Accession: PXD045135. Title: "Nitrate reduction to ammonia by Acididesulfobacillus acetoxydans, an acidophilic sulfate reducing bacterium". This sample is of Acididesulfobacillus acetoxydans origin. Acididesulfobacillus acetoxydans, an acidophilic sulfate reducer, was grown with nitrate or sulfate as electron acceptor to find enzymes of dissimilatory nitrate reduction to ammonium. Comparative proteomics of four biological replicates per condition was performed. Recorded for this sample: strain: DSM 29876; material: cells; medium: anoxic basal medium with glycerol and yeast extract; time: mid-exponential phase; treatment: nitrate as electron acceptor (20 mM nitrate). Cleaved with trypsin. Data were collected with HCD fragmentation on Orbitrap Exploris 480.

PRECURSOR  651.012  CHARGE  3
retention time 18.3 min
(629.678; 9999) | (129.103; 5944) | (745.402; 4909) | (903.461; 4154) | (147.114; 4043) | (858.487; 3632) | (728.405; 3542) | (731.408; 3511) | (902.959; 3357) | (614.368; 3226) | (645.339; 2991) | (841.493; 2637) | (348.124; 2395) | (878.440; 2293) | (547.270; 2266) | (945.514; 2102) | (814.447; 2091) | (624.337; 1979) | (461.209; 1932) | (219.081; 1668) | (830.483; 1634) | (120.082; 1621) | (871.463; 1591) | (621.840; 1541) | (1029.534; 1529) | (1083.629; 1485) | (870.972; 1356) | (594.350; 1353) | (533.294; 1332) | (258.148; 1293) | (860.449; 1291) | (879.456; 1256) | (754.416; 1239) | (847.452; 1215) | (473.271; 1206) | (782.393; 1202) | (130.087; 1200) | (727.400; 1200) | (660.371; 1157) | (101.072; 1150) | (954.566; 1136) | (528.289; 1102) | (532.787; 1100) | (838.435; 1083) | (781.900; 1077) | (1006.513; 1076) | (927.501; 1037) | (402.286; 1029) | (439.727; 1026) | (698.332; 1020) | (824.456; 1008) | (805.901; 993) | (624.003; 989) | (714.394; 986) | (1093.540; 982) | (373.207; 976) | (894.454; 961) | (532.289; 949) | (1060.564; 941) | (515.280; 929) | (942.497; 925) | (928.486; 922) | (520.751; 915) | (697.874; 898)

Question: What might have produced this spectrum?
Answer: FGVRPSTISQM[Oxidation]ADRLEK
Estimated probability: 99%
Close rivals: -

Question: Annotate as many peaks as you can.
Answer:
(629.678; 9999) [p-CH4SO^3+] | (129.103; 5944) [y(1)-H2O] | (745.402; 4909) [b(7)] | (903.461; 4154) [b(16)^2+ iso1] | (147.114; 4043) [y(1)] | (858.487; 3632) [b(8)] | (728.405; 3542) [unassigned] | (731.408; 3511) [y(6)] | (902.959; 3357) [b(16)^2+] | (614.368; 3226) [unassigned] | (645.339; 2991) [p-NH3^3+] | (841.493; 2637) [unassigned] | (348.124; 2395) [unassigned] | (878.440; 2293) [y(7)] | (547.270; 2266) [y(9)^2+] | (945.514; 2102) [b(9)] | (814.447; 2091) [y(7)-CH4SO] | (624.337; 1979) [unassigned] | (461.209; 1932) [unassigned] | (219.081; 1668) [unassigned] | (830.483; 1634) [unassigned] | (120.082; 1621) [immonium F] | (871.463; 1591) [unassigned] | (621.840; 1541) [unassigned] | (1029.534; 1529) [y(9)-CH4SO] | (1083.629; 1485) [unassigned] | (870.972; 1356) [unassigned] | (594.350; 1353) [unassigned] | (533.294; 1332) [unassigned] | (258.148; 1293) [y(2)-H2O] | (860.449; 1291) [unassigned] | (879.456; 1256) [unassigned] | (754.416; 1239) [unassigned] | (847.452; 1215) [unassigned] | (473.271; 1206) [b(9)^2+] | (782.393; 1202) [unassigned] | (130.087; 1200) [y(1)-NH3] | (727.400; 1200) [b(7)-H2O] | (660.371; 1157) [y(5)] | (101.072; 1150) [immonium Q] | (954.566; 1136) [unassigned] | (528.289; 1102) [b(10)-H2O^2+] | (532.787; 1100) [unassigned] | (838.435; 1083) [b(15)^2+] | (781.900; 1077) [b(14)^2+] | (1006.513; 1076) [y(8)] | (927.501; 1037) [b(9)-H2O] | (402.286; 1029) [unassigned] | (439.727; 1026) [y(7)^2+] | (698.332; 1020) [unassigned] | (824.456; 1008) [unassigned] | (805.901; 993) [unassigned] | (624.003; 989) [unassigned] | (714.394; 986) [unassigned] | (1093.540; 982) [y(9)] | (373.207; 976) [b(7)^2+] | (894.454; 961) [b(16)-NH3^2+] | (532.289; 949) [unassigned] | (1060.564; 941) [unassigned] | (515.280; 929) [unassigned] | (942.497; 925) [unassigned] | (928.486; 922) [b(9)-NH3] | (520.751; 915) [unassigned] | (697.874; 898) [unassigned]
Likely also present: SMELLNPDVRK/2 at m/z 651.35, with b(2) 219.081, b(3) 348.124, y(3) 402.286, b(4) 461.209, y(5) 614.368, y(6) 728.405, y(7) 841.493